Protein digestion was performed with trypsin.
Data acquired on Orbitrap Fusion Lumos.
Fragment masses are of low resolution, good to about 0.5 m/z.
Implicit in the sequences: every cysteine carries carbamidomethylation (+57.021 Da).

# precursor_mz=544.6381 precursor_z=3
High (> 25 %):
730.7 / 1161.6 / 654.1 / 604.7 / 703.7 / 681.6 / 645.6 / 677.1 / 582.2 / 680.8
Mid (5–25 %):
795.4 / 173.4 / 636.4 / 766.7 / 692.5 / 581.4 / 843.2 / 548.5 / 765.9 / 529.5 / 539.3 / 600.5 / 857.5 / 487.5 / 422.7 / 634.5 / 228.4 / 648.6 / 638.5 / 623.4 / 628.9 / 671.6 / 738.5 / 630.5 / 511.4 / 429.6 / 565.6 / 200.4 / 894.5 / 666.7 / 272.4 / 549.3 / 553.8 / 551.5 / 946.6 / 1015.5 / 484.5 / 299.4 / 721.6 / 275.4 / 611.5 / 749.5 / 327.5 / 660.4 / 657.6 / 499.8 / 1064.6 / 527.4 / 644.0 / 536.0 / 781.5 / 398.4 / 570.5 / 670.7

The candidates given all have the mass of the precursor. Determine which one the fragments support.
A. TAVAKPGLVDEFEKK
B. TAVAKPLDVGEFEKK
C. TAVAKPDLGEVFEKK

A fits best. Matches among the b and y ions: 15 for A, 13 for B and 12 for C.

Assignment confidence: secure, 99%
Assigned peaks:
* 275.4 = y2
* 551.5 = y4
* 795.4 = y6
* 398.4 = y6++
* 894.5 = y7
* 1064.6 = y9
* 1161.6 = y10
* 581.4 = y10++
* 645.6 = y11++
* 730.7 = y13++
* 487.5 = y13+++
* 511.4 = y14+++
* 173.4 = b2
* 272.4 = b3
* 738.5 = b8
* 670.7 = b13-H2O++